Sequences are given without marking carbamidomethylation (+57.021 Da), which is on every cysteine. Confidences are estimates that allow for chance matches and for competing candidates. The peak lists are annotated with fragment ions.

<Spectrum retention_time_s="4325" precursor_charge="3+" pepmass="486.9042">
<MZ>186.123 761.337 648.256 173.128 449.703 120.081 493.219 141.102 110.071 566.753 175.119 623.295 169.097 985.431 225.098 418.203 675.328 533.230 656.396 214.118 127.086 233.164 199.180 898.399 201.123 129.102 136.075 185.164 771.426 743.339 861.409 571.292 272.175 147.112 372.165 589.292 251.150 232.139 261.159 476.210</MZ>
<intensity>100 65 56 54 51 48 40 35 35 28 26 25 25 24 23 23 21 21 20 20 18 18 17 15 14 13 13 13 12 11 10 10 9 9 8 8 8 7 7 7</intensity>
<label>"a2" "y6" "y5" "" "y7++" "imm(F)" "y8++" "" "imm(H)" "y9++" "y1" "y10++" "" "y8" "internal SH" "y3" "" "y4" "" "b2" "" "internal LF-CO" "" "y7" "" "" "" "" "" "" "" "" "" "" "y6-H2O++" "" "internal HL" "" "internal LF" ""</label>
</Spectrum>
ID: NVLFSHLDDNER [99%]
Mods: none; Chemical formula: C62H95N19O22; Precursor mass error: +0.6 ppm; Explained intensity: 66%; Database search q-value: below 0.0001; Measured neutral mass: 1457.691 Da

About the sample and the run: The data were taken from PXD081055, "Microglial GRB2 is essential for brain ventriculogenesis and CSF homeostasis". Sample origin: Mus musculus. Sample details: material: whole brain; genotype: wild type (Grb2 fl/fl control). Peptides were produced with trypsin as the protease. Instrument: Q Exactive Plus (fragmentation by HCD).